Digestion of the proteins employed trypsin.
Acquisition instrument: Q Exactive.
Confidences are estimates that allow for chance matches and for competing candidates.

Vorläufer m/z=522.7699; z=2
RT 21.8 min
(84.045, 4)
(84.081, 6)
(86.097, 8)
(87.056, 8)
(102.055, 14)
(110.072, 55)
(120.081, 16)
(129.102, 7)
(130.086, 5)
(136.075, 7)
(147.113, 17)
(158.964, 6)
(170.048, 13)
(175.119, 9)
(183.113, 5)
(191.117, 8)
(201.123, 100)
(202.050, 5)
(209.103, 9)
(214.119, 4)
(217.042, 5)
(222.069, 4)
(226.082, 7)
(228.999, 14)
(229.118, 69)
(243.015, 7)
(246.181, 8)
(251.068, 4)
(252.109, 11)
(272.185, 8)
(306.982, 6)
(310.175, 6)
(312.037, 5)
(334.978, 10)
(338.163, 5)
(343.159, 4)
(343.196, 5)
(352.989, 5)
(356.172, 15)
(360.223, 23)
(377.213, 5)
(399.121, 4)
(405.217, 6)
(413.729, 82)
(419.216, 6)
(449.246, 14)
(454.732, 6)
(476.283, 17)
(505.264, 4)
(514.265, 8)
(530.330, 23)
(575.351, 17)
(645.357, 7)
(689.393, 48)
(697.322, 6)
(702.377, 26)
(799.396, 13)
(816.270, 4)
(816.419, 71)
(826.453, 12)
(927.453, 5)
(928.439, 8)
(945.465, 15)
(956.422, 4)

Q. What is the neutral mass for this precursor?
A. With 1.00728 as the proton mass, (m/z − 1.00728) × 2 = 1043.525 Da.

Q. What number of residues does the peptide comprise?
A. It contains 10 residues.

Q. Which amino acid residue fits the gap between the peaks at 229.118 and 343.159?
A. The spacing comes out at 114.041. That corresponds to asparagine (N), residue mass 114.043.

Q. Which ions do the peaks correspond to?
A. imm(E-H2O) (84.045); imm(K-NH3) (84.081); imm(L/I) (86.097); imm(N) (87.056); imm(E) (102.055); y1-H2O (129.102); y1-NH3 (130.086); y1 (147.113); a2 (201.123); internal-NV (214.119); b2 (229.118); y2 (246.181); b3 (343.159); y3-NH3 (343.196); y3 (360.223); y5 (530.330); y6 (645.357); y7 (702.377); y8-NH3 (799.396); y8 (816.419); y9-H2O (927.453); y9-NH3 (928.439); y9 (945.465)

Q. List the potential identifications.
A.
* VENGDGINVK 85%
* VENGDGLNVK 15%

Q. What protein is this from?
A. Complement factor H (Cfh, P06909), residues 215 to 224; it is shared, with other genes numbering 1.